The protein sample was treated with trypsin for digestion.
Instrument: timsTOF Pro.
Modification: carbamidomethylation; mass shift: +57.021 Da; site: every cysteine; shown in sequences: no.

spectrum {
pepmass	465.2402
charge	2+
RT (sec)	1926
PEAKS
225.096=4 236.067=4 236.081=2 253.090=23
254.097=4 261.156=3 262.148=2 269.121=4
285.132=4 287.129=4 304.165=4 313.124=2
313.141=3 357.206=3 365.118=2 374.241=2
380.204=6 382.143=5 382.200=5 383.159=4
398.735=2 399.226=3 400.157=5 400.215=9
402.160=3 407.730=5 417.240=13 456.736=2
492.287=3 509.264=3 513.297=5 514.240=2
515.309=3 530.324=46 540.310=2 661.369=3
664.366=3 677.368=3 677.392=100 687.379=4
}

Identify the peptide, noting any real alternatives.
{"DHFLLER": "confident"}

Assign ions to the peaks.
304.17 y(2) +ER
417.24 y(3) +L
530.32 y(4) +L
677.39 y(5) +F
407.73 y(6)++ +H
253.09 b(2) +DH
400.16 b(3) +F
287.13 y(2)-NH3
399.23 y(3)-H2O
400.22 y(3)-NH3
513.30 y(4)-NH3
382.14 b(3)-H2O
225.10 a(2)
456.74 p-NH3++
261.16 internal-FL
285.13 internal-HF
374.24 internal-FLL

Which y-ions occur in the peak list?
y2, y3, y4, y5 and y6.

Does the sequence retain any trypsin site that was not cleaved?
No, none.

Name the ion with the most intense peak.
The ion at m/z 677.392 is y(5), corresponding to the last 5 residues (FLLER), charge 1+.

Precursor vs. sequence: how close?
m/z calculated: 465.2456. Resulting error: -11.6 ppm.